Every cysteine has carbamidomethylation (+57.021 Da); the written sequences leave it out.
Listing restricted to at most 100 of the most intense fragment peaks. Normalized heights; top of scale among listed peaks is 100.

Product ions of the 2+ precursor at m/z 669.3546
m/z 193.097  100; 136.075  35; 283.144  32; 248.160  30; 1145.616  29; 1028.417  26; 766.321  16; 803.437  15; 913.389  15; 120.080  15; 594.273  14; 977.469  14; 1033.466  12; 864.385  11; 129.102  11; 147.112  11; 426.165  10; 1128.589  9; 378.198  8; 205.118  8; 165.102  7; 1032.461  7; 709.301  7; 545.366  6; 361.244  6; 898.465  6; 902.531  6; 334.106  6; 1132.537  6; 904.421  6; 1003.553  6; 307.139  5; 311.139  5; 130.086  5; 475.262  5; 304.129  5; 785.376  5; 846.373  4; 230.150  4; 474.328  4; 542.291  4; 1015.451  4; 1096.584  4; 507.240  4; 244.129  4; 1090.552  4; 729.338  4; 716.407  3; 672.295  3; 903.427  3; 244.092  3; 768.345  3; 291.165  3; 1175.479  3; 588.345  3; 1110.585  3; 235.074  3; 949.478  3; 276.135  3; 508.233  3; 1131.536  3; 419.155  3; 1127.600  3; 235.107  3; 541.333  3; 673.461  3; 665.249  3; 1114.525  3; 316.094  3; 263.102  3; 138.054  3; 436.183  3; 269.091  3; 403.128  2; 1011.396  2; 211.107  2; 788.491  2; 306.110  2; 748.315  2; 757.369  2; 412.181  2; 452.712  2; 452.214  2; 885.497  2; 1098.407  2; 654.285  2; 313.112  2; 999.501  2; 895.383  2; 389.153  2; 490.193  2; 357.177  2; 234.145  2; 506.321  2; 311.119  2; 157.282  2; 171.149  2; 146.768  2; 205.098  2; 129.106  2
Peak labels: no assignments
Putative IDs: no peptide assigned
Neutral mass: 1336.695 Da

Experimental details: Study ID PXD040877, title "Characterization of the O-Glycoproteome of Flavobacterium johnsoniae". Sample species: Flavobacterium johnsoniae UW101. Digestion: trypsin. Analysis was carried out on Orbitrap Fusion Lumos.